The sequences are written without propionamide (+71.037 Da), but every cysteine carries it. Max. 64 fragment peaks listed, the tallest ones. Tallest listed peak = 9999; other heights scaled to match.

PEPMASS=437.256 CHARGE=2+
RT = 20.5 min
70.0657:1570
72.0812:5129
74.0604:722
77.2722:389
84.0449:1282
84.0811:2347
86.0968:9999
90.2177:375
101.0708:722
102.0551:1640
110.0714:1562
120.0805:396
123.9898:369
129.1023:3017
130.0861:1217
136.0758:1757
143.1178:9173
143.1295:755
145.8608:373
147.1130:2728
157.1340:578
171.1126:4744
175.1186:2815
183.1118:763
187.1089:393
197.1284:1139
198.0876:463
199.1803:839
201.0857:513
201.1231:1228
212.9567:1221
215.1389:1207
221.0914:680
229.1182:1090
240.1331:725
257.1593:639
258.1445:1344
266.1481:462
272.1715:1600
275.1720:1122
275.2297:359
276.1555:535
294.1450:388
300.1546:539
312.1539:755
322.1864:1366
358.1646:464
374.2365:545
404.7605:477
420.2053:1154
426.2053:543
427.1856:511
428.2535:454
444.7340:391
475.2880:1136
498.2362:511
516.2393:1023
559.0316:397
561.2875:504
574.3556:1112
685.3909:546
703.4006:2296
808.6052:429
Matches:
  AVEVTVQK [99%]
Chemical formula: C38H68N10O13; Bond coverage: 6 of 7; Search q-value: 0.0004; Protein: Alanine--tRNA ligase (AARS2, A0AAA9SW81); Location: 682-689; Protein's organism: Bos taurus; Measured neutral mass: 872.497 Da
Matched peaks: 72.08 is imm(V), 74.06 is imm(T), 84.04 is imm(E-H2O), 84.08 is imm(K-NH3), 101.07 is imm(Q), 102.06 is imm(E), 129.10 is y1-H2O, 130.09 is y1-NH3, 143.12 is a2, 147.11 is y1, 171.11 is b2, 257.16 is y2-H2O, 258.14 is y2-NH3, 275.17 is y2, 300.15 is b3, 374.24 is y3, 428.25 is precursor-H2O^2, 475.29 is y4, 574.36 is y5, 685.39 is y6-H2O, 703.40 is y6

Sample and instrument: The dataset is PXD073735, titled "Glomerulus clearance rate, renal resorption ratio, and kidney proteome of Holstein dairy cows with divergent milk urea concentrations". Sample origin: Bos taurus. Kidney cortex and medulla powder was lysed, separated by SDS-PAGE, and each lane cut into 10 slices for in-gel trypsin digestion. Peptides were run on EASY-nLC 1200 C18 nanoLC with a Q Exactive HF Orbitrap; slice data merged per animal. The protease here was trypsin. Which instrument? Q Exactive HF.